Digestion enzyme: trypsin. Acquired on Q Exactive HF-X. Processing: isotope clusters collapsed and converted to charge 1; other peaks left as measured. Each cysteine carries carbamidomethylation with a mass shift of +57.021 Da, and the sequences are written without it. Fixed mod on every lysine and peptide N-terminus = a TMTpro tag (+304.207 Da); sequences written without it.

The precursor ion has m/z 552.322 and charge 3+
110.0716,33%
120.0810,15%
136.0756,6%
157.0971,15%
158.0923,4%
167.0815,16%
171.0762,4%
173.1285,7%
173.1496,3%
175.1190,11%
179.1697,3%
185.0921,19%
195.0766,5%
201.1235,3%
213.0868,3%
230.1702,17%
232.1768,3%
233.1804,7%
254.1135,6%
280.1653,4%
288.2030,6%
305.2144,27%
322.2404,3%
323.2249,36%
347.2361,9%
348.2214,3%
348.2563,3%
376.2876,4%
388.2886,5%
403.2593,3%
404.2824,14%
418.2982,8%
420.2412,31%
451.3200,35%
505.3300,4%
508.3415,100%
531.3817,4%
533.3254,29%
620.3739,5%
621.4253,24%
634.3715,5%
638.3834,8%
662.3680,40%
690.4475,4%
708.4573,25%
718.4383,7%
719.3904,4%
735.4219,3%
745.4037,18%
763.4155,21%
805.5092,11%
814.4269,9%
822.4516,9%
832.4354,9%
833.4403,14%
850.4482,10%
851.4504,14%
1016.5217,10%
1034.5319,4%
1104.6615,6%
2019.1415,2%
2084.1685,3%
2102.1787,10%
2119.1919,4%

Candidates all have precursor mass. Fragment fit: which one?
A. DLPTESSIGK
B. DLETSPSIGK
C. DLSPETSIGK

Option B: DLETSPSIGK.

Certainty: 0.99
Matched peaks:
  451.3200 y1+
  508.3415 y2+
  621.4253 y3+
  708.4573 y4+
  805.5092 y5+
  403.2593 y5++
  420.2412 b1+
  533.3254 b2+
  662.3680 b3+
  763.4155 b4+
  850.4482 b5+
  1034.5319 b7+
  690.4475 y4-H2O+
  745.4037 b4-H2O+
  832.4354 b5-H2O+
  1016.5217 b7-H2O+
  505.3300 a2+
  634.3715 a3+
  735.4219 a4+
  822.4516 a5+
  157.0971 internal SP-CO
  167.0815 internal SP-H2O
  173.1285 internal SI-CO
  185.0921 internal SP
  201.1235 internal SI
  305.2144 intact tag